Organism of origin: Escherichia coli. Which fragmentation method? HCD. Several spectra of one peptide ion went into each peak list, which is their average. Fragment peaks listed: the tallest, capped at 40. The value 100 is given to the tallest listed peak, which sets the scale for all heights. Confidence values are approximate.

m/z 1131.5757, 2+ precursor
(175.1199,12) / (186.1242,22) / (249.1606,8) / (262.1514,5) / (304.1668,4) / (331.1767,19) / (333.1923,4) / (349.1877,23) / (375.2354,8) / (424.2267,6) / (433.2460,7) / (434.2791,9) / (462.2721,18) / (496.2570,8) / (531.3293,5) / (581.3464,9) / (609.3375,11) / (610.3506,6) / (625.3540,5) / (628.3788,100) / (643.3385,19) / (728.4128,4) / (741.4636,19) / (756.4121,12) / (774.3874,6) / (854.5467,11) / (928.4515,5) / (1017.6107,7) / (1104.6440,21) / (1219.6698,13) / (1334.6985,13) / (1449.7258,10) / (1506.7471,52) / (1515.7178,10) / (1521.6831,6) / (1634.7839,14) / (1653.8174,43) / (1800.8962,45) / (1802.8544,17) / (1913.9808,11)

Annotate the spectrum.
y1 +R	175.12
y2 +S	262.15
y3 +I	375.24
y5 +GV	531.33
y6 +P	628.38
y7 +L	741.46
y8 +L	854.55
y9 +Y	1017.61
y10 +S	1104.64
y11 +D	1219.67
y12 +D	1334.70
y13 +D	1449.73
y14 +G	1506.75
y15 +F	1653.82
y16 +F	1800.90
y17 +I	1913.98
b2 +GK	186.12
b3 +Y	349.19
b4 +I	462.27
b5 +F	609.34
b6 +F	756.41
b8 +GD	928.45
b13	1521.68
b14 +L	1634.78
b3-H2O	331.18
a4	434.28
a5	581.35
a6	728.41
internal YIF	424.23
b5 isotope	610.35

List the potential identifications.
GKYIFFGDDDSYLLPGVISR
Estimated confidence: 0.99

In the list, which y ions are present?
y1, y2, y3, y5, y6, y7, y8, y9, y10, y11, y12, y13, y14, y15, y16 and y17.